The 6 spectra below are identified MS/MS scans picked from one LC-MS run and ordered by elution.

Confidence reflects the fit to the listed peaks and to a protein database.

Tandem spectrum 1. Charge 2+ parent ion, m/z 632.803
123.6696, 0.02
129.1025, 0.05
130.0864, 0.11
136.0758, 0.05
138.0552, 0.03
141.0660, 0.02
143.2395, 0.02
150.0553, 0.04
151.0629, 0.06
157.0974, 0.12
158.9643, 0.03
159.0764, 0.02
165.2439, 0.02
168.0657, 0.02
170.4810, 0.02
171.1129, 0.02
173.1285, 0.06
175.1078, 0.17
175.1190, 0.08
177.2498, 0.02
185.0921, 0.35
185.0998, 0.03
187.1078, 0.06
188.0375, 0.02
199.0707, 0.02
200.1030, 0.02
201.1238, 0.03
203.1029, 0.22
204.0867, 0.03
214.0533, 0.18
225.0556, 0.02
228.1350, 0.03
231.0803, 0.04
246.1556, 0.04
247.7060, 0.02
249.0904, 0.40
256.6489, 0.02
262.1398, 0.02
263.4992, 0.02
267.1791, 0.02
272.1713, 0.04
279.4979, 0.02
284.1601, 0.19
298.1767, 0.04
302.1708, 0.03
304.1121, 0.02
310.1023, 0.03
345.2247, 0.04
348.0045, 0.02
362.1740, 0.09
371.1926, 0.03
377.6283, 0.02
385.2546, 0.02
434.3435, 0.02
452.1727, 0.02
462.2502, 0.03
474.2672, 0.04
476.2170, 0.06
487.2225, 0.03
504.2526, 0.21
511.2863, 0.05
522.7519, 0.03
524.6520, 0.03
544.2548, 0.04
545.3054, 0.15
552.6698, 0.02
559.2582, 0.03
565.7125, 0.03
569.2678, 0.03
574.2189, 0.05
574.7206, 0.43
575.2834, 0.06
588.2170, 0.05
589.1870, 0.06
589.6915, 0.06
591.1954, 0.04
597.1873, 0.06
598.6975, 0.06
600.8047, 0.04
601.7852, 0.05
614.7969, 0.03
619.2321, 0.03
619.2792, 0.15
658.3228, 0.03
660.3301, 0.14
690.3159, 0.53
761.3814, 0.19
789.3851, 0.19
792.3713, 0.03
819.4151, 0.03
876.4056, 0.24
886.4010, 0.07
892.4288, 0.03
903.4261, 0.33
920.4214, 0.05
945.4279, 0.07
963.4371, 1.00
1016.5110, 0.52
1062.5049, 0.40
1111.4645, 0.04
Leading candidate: TTVSDTDAEVAR, 99%
Backbone bonds with an ion: 10 of 11; Precursor neutral mass: 1263.591 Da
Identified fragments:
* 175.1078 = a2
* 175.1190 = y1
* 185.0921 = b2-H2O
* 203.1029 = b2
* 246.1556 = y2
* 284.1601 = b3-H2O
* 302.1708 = b3
* 304.1121 = internal SDT
* 345.2247 = y3
* 371.1926 = b4-H2O
* 474.2672 = y4
* 522.7519 = y10-H2O++
* 545.3054 = y5
* 660.3301 = y6
* 761.3814 = y7
* 876.4056 = y8
* 945.4279 = y9-H2O
* 963.4371 = y9
* 1062.5049 = y10

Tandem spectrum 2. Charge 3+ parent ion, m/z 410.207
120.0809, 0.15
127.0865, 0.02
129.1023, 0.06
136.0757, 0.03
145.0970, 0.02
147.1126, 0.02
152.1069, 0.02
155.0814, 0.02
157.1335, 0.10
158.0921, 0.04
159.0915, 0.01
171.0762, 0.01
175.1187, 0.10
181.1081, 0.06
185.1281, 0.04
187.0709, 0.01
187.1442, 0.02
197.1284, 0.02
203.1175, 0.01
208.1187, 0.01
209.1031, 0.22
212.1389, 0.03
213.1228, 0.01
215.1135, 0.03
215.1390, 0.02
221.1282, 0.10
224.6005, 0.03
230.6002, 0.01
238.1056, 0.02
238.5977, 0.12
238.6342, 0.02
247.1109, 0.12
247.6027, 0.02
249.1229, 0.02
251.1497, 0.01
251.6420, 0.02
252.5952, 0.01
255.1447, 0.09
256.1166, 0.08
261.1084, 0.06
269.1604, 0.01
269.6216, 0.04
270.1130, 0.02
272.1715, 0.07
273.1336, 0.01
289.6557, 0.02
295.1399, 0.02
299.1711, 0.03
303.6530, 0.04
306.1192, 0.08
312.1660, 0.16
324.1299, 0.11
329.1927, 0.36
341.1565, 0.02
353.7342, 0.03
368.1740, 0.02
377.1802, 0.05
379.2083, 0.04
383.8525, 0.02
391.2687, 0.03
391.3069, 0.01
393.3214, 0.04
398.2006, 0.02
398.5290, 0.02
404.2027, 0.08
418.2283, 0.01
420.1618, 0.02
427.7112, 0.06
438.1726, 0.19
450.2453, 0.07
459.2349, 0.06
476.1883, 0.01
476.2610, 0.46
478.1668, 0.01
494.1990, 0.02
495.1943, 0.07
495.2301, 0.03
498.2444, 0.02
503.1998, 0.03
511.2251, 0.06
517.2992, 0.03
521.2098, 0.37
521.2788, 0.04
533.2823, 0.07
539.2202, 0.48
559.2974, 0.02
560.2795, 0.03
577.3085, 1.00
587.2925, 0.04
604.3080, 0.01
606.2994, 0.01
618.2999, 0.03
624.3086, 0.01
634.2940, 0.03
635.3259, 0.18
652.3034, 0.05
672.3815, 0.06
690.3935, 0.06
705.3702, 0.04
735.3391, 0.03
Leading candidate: HADNTLTFGPR, 99%
Backbone bonds with an ion: 9 of 10; Precursor neutral mass: 1227.599 Da
Identified fragments:
* 120.0809 = F immonium
* 127.0865 = internal GP-CO
* 155.0814 = internal GP
* 158.0921 = y1-NH3
* 175.1187 = y1
* 181.1081 = a2
* 187.0709 = internal AD
* 187.1442 = internal TL-CO
* 197.1284 = internal TL-H2O
* 209.1031 = b2
* 215.1390 = internal TL
* 221.1282 = internal TF-CO
* 238.6342 = y4++
* 249.1229 = internal TF
* 255.1447 = y2-NH3
* 261.1084 = b5-H2O++
* 270.1130 = b5++
* 272.1715 = y2
* 306.1192 = b3-H2O
* 312.1660 = y3-NH3
* 324.1299 = b3
* 329.1927 = y3
* 368.1740 = b7-H2O++
* 377.1802 = b7++
* 404.2027 = p-H2O+++
* 420.1618 = b4-H2O
* 438.1726 = b4
* 459.2349 = y4-NH3
* 476.2610 = y4
* 511.2251 = a5
* 521.2098 = b5-H2O
* 539.2202 = b5
* 559.2974 = y5-H2O
* 560.2795 = y5-NH3
* 577.3085 = y5
* 624.3086 = a6
* 634.2940 = b6-H2O
* 652.3034 = b6
* 672.3815 = y6-H2O
* 690.3935 = y6
* 735.3391 = b7-H2O

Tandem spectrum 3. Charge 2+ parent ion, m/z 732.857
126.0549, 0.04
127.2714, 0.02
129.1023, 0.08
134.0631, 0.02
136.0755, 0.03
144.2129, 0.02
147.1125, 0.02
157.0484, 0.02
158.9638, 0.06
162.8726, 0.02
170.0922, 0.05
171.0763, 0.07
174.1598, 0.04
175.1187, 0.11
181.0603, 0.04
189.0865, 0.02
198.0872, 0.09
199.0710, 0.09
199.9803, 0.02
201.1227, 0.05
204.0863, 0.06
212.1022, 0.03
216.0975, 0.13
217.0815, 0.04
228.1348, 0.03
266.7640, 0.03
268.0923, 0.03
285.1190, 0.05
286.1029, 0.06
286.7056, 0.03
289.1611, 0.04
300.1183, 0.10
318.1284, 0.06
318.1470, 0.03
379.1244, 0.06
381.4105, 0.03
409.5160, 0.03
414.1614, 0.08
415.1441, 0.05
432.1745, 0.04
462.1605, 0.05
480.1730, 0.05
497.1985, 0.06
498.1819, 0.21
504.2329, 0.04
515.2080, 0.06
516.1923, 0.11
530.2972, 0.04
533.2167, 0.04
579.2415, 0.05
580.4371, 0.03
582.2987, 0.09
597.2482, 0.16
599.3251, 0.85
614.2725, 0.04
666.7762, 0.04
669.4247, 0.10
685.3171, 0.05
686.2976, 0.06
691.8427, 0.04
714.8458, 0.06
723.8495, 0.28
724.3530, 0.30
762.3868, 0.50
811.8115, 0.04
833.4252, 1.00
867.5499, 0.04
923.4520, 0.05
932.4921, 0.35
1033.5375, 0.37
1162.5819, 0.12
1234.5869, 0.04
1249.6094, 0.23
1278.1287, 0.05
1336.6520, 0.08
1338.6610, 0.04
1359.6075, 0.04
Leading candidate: QSSETVAYPNVNR, 99%
Backbone bonds with an ion: 10 of 12; Precursor neutral mass: 1463.699 Da
Identified fragments:
* 136.0755 = Y immonium
* 175.1187 = y1
* 189.0865 = internal SE-CO
* 198.0872 = b2-H2O
* 199.0710 = b2-NH3
* 201.1227 = internal TV
* 212.1022 = internal PN
* 216.0975 = b2
* 217.0815 = internal SE
* 285.1190 = b3-H2O
* 286.1029 = b3-NH3
* 289.1611 = y2
* 300.1183 = internal SET-H2O
* 318.1284 = internal SET
* 414.1614 = b4-H2O
* 415.1441 = b4-NH3
* 432.1745 = b4
* 515.2080 = b5-H2O
* 516.1923 = b5-NH3
* 533.2167 = b5
* 582.2987 = y5-NH3
* 599.3251 = y5
* 614.2725 = b6-H2O
* 685.3171 = b7-H2O
* 686.2976 = b7-NH3
* 723.8495 = p-H2O++
* 724.3530 = p-H2O++ M+1
* 762.3868 = y6
* 833.4252 = y7
* 932.4921 = y8
* 1033.5375 = y9
* 1162.5819 = y10
* 1249.6094 = y11
* 1336.6520 = y12

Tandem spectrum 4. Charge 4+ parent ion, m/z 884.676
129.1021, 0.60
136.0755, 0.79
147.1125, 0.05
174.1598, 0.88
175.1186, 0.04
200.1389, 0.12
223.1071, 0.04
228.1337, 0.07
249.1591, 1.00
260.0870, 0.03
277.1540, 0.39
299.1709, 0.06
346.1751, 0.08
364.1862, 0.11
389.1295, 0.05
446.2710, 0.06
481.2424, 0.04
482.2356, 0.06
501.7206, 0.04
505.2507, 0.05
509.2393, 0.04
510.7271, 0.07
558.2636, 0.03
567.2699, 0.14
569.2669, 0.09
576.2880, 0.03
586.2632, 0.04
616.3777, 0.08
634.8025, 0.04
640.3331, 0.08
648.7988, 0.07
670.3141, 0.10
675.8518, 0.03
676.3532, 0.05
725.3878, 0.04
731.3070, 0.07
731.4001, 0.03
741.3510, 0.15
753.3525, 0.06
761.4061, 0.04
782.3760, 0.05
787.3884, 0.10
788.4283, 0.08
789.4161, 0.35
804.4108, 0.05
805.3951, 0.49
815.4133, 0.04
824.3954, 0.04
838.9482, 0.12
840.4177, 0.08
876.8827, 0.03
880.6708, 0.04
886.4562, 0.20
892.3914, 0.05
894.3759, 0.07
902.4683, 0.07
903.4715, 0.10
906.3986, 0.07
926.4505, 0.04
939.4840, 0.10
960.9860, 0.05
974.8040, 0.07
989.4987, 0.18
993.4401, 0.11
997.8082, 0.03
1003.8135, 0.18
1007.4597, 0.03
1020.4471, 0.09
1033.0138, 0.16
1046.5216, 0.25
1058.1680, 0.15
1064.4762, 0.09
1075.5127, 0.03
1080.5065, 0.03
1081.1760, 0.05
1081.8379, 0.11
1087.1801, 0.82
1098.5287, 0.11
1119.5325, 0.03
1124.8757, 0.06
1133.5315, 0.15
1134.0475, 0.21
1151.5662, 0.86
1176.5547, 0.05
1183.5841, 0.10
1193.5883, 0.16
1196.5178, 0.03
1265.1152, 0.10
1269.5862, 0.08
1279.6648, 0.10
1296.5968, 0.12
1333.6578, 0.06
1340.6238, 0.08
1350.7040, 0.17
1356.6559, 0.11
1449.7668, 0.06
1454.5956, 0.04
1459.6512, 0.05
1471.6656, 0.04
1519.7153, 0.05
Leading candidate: YLSYSGAQHYVAMSGDEVGAVAKPDVVATSGSYR, 99%
Backbone bonds with an ion: 26 of 33; Precursor neutral mass: 3534.675 Da
Identified fragments:
* 136.0755 = Y immonium
* 175.1186 = y1
* 200.1389 = internal AK
* 228.1337 = internal VGA
* 249.1591 = a2
* 260.0870 = internal SGD
* 277.1540 = b2
* 299.1709 = internal GAVA
* 346.1751 = b3-H2O
* 364.1862 = b3
* 389.1295 = internal SGDE
* 482.2356 = y4
* 509.2393 = b4-H2O
* 569.2669 = y5
* 576.2880 = y11++
* 640.3331 = y12++
* 670.3141 = y6
* 675.8518 = y13++
* 676.3532 = y13++ M+1
* 725.3878 = y14++
* 741.3510 = y7
* 789.4161 = y16++
* 838.9482 = y17++
* 840.4177 = y8
* 903.4715 = y18++
* 939.4840 = y9
* 960.9860 = y19++
* 974.8040 = y29+++
* 989.4987 = y20++
* 1003.8135 = y30+++
* 1007.4597 = b9
* 1033.0138 = y21++
* 1058.1680 = y31+++
* 1087.1801 = y32+++
* 1098.5287 = y22++
* 1124.8757 = y33+++
* 1134.0475 = y23++
* 1151.5662 = y11
* 1183.5841 = y24++
* 1265.1152 = y25++
* 1269.5862 = b11
* 1279.6648 = y12
* 1340.6238 = b12
* 1350.7040 = y13
* 1449.7668 = y14
* 1471.6656 = b13

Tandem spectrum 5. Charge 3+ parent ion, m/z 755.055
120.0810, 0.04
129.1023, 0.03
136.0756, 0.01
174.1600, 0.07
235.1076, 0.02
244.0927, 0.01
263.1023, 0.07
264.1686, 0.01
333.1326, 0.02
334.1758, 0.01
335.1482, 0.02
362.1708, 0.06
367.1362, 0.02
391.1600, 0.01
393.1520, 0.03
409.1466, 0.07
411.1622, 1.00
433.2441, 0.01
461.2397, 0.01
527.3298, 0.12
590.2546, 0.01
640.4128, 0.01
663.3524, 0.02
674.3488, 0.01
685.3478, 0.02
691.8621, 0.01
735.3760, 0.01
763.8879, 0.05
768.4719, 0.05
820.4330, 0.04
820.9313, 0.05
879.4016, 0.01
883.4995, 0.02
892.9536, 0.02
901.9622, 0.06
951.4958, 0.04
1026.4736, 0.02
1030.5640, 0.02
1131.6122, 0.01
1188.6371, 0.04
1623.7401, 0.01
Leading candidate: FDVVYLGSGHGTFDGAIPLAAR, 99%
Backbone bonds with an ion: 15 of 21; Precursor neutral mass: 2262.143 Da
Identified fragments:
* 120.0810 = F immonium
* 136.0756 = Y immonium
* 235.1076 = a2
* 244.0927 = internal DGA
* 263.1023 = b2
* 264.1686 = y5++
* 334.1758 = a3
* 362.1708 = b3
* 391.1600 = internal FDGA
* 433.2441 = y9-H2O++
* 461.2397 = b4
* 527.3298 = y5
* 640.4128 = y6
* 663.3524 = y13++
* 691.8621 = y14++
* 735.3760 = y15++
* 763.8879 = y16++
* 768.4719 = y8
* 820.4330 = y17++
* 820.9313 = y17++ M+1
* 883.4995 = y9
* 892.9536 = y18-H2O++
* 901.9622 = y18++
* 951.4958 = y19++
* 1030.5640 = y10
* 1131.6122 = y11
* 1188.6371 = y12
* 1623.7401 = b16

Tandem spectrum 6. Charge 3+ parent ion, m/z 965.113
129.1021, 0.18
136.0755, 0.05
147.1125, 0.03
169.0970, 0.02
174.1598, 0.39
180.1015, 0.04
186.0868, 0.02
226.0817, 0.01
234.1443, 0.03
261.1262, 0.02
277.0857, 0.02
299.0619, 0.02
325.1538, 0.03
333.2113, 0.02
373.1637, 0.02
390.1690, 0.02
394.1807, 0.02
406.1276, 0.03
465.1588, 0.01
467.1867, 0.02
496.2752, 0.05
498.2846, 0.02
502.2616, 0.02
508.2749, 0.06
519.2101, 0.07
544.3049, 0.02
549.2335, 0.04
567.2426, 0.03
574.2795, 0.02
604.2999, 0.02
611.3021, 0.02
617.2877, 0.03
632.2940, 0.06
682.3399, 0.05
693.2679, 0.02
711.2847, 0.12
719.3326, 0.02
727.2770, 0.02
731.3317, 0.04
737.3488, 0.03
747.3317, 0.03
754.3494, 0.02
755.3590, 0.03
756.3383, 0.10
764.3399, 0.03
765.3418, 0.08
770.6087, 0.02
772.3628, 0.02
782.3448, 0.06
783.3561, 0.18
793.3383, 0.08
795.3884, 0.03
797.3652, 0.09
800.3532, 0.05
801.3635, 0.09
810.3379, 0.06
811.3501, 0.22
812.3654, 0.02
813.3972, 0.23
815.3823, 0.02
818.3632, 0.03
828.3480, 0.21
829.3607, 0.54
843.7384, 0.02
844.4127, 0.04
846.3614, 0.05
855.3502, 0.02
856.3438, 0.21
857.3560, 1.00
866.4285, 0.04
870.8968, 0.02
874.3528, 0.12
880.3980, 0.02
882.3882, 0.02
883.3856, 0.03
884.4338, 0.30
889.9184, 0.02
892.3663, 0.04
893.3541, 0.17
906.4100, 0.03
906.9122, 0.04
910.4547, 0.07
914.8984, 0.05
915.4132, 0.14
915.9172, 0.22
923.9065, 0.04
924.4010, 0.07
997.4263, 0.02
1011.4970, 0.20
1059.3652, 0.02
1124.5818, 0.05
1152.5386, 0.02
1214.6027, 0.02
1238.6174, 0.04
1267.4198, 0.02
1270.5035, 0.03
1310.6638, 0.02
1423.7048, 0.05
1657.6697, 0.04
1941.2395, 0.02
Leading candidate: LM(+15.99)EEISYDASDLSGQNITIDADYVSK, 90%
Backbone bonds with an ion: 19 of 25; Precursor neutral mass: 2892.317 Da
Identified fragments:
* 129.1021 = y1-H2O
* 136.0755 = Y immonium
* 147.1125 = y1
* 234.1443 = y2
* 261.1262 = b2
* 333.2113 = y3
* 390.1690 = b3
* 496.2752 = y4
* 519.2101 = b4
* 604.2999 = a5
* 611.3021 = y5
* 632.2940 = b5
* 682.3399 = y6
* 719.3326 = b6
* 797.3652 = y7
* 882.3882 = b7
* 910.4547 = y8
* 1011.4970 = y9
* 1124.5818 = y10
* 1238.6174 = y11
* 1270.5035 = b11
* 1423.7048 = y13

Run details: Enzymatic digestion was performed using trypsin. Which instrument? Q Exactive HF.